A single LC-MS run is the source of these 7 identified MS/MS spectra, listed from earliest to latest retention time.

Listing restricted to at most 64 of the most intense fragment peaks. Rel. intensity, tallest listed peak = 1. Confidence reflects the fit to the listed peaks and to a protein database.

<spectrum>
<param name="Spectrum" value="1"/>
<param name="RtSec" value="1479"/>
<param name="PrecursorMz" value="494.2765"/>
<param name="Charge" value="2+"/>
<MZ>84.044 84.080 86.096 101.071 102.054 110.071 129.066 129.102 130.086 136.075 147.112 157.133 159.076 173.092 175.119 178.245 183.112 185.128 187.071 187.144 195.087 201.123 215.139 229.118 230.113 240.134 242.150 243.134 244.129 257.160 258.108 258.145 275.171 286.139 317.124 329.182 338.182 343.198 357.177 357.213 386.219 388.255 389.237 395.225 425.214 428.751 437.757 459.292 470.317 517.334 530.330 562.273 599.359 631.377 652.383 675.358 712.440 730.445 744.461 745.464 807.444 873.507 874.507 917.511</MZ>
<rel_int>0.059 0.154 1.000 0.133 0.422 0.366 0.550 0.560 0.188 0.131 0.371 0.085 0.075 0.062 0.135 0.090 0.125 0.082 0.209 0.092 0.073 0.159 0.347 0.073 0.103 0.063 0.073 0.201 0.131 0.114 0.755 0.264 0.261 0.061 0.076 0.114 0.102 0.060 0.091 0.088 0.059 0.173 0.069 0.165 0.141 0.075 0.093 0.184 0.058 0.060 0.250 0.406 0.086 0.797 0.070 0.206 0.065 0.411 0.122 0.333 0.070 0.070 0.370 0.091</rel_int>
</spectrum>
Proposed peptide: AGEVTAAIQK
Confidence: firm
Modifications: none
Formula: C42H74N12O15
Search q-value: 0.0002
From protein: Small ribosomal subunit protein uS5 (rpsE, A0A1P8JJQ5)
Neutral mass: 986.538 Da
Residues whose order the peaks leave open: A1-G2
Identified fragments: 84.044 = imm E-H2O, 84.080 = imm K-NH3, 86.096 = imm L/I, 101.071 = a2, 102.054 = imm E, 129.066 = b2, 129.102 = y1-H2O, 130.086 = y1-NH3, 147.112 = y1, 157.133 = internal AI-CO, 159.076 = internal GE-CO, 173.092 = internal TA, 183.112 = internal VT-H2O, 185.128 = internal AI, 187.071 = internal GE, 201.123 = internal VT, 229.118 = internal EV, 230.113 = a3, 242.150 = internal IQ, 244.129 = internal TAA, 257.160 = y2-H2O, 258.108 = b3, 258.145 = y2-NH3, 275.171 = y2, 286.139 = internal GEV, 329.182 = a4, 343.198 = internal VTAA, 357.177 = b4, 357.213 = y7-NH3++, 388.255 = y3, 459.292 = y4, 530.330 = y5, 631.377 = y6, 712.440 = y7-H2O, 730.445 = y7
Probably co-isolated: IENLKLEK [z=2] - 243.134 = b2, 389.237 = y3, 517.334 = y4, 744.461 = y6, 873.507 = y7

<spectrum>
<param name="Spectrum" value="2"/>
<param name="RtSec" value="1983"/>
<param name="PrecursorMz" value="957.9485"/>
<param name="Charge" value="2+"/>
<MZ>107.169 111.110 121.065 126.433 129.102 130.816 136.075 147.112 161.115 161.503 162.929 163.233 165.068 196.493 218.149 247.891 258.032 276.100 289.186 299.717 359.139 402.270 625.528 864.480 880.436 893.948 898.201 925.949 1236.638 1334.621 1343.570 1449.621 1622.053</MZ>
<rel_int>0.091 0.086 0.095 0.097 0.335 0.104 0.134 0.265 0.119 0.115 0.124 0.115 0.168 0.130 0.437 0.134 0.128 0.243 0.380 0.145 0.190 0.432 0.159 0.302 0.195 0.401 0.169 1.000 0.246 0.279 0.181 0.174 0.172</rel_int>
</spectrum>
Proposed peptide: M[Oxidation]QM[Oxidation]EQENKSFLDLAAK
Confidence: good
Modifications: oxidation on M1 and oxidation on M3
Formula: C80H131N21O29S2
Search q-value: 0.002
Neutral mass: 1913.882 Da
Residues whose order the peaks leave open: M1-Q2, M3-K8, S9-D12
Identified fragments: 129.102 = y1-H2O, 147.112 = y1, 218.149 = y2, 276.100 = b2, 289.186 = y3, 359.139 = b3-CH4SO, 402.270 = y4, 864.480 = y8, 925.949 = precursor-CH4SO++, 1449.621 = b12-CH4SO

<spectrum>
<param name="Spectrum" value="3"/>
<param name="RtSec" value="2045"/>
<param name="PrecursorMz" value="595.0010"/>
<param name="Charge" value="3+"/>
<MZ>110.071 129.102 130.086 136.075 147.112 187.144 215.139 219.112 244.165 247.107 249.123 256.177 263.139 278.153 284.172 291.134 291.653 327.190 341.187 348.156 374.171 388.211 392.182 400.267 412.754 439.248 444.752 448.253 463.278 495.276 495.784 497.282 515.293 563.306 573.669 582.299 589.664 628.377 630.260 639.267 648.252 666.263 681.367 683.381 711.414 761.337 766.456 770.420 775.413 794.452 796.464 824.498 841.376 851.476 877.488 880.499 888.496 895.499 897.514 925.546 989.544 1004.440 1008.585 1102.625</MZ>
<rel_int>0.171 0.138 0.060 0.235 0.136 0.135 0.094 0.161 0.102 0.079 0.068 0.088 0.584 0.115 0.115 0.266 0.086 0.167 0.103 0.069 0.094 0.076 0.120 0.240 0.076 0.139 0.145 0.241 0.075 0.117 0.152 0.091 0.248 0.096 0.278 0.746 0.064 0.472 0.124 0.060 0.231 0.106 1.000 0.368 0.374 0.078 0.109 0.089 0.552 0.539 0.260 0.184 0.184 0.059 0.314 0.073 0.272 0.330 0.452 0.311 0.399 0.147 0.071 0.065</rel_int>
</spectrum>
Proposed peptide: VRPNDVITLM[Oxidation]LDRPK
Confidence: firm
Modifications: oxidation on M10
Formula: C77H135N23O23S
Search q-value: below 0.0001
Neutral mass: 1781.981 Da
Residues whose order the peaks leave open: V1-R2, P3-D5
Identified fragments: 129.102 = y1-H2O, 130.086 = y1-NH3, 147.112 = y1, 187.144 = internal IT-CO, 215.139 = internal IT, 244.165 = y2, 256.177 = b2, 291.653 = b5++, 341.187 = b6++, 388.211 = y6++, 400.267 = y3, 412.754 = y7-CH4SO++, 439.248 = b8-H2O++, 444.752 = y7++, 448.253 = b8++, 463.278 = y8-CH4SO++, 495.276 = y8++, 497.282 = y4-H2O, 515.293 = y4, 573.669 = precursor-CH4SO+++, 582.299 = b5, 628.377 = y5, 681.367 = b6, 711.414 = y6-CH4SO, 766.456 = a7, 770.420 = b13++, 775.413 = y6, 794.452 = b7, 824.498 = y7-CH4SO, 877.488 = b8-H2O, 888.496 = y7, 895.499 = b8, 925.546 = y8-CH4SO, 989.544 = y8, 1008.585 = b9, 1102.625 = y9

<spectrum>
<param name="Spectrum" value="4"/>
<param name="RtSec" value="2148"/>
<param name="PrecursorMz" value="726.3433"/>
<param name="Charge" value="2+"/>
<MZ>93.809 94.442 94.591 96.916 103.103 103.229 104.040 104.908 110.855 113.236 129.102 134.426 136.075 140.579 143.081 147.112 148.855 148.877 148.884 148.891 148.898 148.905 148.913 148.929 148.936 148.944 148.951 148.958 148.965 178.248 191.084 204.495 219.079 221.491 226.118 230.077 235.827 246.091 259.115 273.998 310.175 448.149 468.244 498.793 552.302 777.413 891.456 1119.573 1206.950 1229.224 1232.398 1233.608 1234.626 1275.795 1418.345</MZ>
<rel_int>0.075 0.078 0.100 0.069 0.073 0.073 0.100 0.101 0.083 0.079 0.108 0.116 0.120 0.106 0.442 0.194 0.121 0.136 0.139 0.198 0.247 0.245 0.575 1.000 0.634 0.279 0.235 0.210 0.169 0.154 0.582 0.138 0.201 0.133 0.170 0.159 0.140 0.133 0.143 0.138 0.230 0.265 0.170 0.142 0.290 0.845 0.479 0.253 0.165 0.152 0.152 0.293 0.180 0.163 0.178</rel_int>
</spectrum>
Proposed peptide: SMNDLNPQLEYK
Confidence: firm
Modifications: none
Formula: C62H98N16O22S
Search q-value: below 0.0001
Neutral mass: 1450.672 Da
Residues whose order the peaks leave open: S1-M2, P7-Q8, L9-E10
Identified fragments: 129.102 = y1-H2O, 136.075 = imm Y, 147.112 = y1, 191.084 = a2, 219.079 = b2, 310.175 = y2, 448.149 = b4, 468.244 = internal PQLE, 552.302 = y4, 777.413 = y6, 891.456 = y7, 1119.573 = y9, 1233.608 = y10

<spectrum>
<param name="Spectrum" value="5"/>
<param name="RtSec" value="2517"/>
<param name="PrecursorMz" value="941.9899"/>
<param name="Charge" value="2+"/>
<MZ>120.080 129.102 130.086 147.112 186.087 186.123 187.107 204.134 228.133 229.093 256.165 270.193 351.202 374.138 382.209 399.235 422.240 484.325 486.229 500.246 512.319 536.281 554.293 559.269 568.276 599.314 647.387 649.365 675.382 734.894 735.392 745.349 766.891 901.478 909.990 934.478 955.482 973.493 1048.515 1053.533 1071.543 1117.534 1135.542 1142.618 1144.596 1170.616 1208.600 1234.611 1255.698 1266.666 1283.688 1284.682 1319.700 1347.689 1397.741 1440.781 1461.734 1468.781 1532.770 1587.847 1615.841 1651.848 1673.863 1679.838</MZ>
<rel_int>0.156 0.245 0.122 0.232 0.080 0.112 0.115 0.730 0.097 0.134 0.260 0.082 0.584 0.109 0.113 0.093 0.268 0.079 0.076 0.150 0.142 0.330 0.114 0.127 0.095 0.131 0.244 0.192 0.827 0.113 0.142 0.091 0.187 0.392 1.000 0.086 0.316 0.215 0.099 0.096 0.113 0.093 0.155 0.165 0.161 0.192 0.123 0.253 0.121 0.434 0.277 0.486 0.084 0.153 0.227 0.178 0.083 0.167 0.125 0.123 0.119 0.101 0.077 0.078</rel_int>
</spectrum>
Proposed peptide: LREIYPEM[Oxidation]SVLNAFGK
Confidence: firm
Modifications: oxidation on M8
Formula: C85H135N21O25S
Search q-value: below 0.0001
From protein: Cell division protein FtsZ (ftsZ, A0A1P8JI24)
Neutral mass: 1881.965 Da
Residues whose order the peaks leave open: L1-R2, P6-E7
Identified fragments: 120.080 = imm F, 129.102 = y1-H2O, 130.086 = y1-NH3, 147.112 = y1, 186.087 = internal NA, 186.123 = y2-H2O, 187.107 = y2-NH3, 204.134 = y2, 228.133 = internal LN, 270.193 = b2, 351.202 = y3, 374.138 = internal PEM[Oxidation], 382.209 = b3-NH3, 399.235 = b3, 422.240 = y4, 484.325 = a4, 512.319 = b4, 536.281 = y5, 559.269 = b9-H2O++, 568.276 = b9++, 647.387 = a5, 649.365 = y6, 675.382 = b5, 766.891 = b13++, 901.478 = b7, 909.990 = precursor-CH4SO++, 1048.515 = b8, 1071.543 = b9-CH4SO, 1117.534 = b9-H2O, 1135.542 = b9, 1144.596 = y11-CH4SO, 1170.616 = b10-CH4SO, 1208.600 = y11, 1234.611 = b10, 1319.700 = a11, 1347.689 = b11, 1397.741 = b12-CH4SO, 1461.734 = b12, 1468.781 = b13-CH4SO, 1532.770 = b13, 1615.841 = b14-CH4SO, 1651.848 = a14, 1679.838 = b14

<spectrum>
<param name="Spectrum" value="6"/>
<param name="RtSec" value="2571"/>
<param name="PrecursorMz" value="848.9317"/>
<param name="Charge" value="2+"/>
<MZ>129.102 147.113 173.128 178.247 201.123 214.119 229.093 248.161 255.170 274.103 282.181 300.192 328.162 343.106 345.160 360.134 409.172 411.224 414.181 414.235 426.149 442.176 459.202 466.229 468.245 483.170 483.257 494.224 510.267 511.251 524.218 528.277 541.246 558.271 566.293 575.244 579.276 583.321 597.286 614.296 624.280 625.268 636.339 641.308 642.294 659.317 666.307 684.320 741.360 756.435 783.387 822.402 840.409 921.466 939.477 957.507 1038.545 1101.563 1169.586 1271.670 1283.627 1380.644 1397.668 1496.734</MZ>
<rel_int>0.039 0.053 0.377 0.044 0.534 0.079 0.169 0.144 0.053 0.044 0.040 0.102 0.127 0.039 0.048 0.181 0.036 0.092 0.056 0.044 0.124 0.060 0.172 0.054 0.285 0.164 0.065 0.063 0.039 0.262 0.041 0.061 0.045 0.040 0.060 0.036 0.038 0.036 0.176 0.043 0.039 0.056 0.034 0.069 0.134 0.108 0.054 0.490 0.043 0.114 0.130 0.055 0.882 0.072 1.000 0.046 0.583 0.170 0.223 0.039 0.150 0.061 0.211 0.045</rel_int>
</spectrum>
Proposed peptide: SLVNNMVVGVSEGYTK
Confidence: firm
Modifications: none
Formula: C73H121N19O25S
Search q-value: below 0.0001
From protein: Large ribosomal subunit protein uL6 (rplF, A0A2A6EDS4)
Neutral mass: 1695.849 Da
Residues whose order the peaks leave open: S1-L2
Identified fragments: 129.102 = y1-H2O, 147.113 = y1, 173.128 = a2, 201.123 = b2, 214.119 = internal VN, 229.093 = internal NN, 248.161 = y2, 274.103 = internal SEG, 282.181 = b3-H2O, 300.192 = b3, 328.162 = internal VNN, 345.160 = internal NMV, 360.134 = internal NNM, 411.224 = y3, 414.235 = b4, 459.202 = internal VNNM, 468.245 = y4, 510.267 = b5-H2O, 511.251 = b5-NH3, 528.277 = b5, 579.276 = y5-H2O, 597.286 = y5, 641.308 = b6-H2O, 642.294 = b6-NH3, 659.317 = b6, 666.307 = y6-H2O, 684.320 = y6, 741.360 = b7-NH3, 783.387 = y7, 822.402 = y8-H2O, 840.409 = y8, 921.466 = y9-H2O, 939.477 = y9, 1038.545 = y10, 1169.586 = y11, 1283.627 = y12, 1380.644 = y13-NH3, 1397.668 = y13, 1496.734 = y14

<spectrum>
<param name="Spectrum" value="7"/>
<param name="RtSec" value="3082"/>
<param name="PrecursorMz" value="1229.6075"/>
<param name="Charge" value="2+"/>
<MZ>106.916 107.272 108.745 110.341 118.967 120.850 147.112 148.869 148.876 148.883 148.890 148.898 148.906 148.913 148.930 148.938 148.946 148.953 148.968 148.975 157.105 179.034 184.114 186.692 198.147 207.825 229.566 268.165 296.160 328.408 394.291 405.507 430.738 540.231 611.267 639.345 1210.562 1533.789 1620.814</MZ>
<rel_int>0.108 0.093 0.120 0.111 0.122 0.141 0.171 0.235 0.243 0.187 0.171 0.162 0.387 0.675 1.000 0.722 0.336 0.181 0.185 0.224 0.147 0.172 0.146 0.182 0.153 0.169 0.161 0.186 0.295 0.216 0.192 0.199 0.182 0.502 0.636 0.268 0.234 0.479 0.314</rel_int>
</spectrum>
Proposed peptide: [Gln->pyro-Glu]-QAIEDALNSPLLNDNDIYNSKK
Confidence: good
Modifications: cyclisation to pyroglutamate on the N-terminus
Formula: C106H168N28O39
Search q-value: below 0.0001
From protein: Cell division protein FtsZ (ftsZ, A0A1P8JI24)
Neutral mass: 2457.200 Da
Residues whose order the peaks leave open: Q1-I3, E4-D5, L7-N8, P10-L12, N13-I17, Y18-K21
Identified fragments: 147.112 = y1, 268.165 = a3, 296.160 = b3, 540.231 = b5, 611.267 = b6, 639.345 = y5, 1210.562 = y10, 1533.789 = y13, 1620.814 = y14

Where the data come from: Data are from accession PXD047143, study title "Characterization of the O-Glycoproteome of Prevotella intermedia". Material from Prevotella intermedia ATCC 25611 = DSM 20706 was analysed. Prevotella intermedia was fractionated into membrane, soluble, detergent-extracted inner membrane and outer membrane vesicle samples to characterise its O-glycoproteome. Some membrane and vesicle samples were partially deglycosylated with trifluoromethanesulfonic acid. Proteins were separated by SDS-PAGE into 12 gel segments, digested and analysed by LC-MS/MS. Sample conditions: strain: ATCC 25611. Digestion was done with trypsin. Data were collected on Orbitrap Fusion Lumos.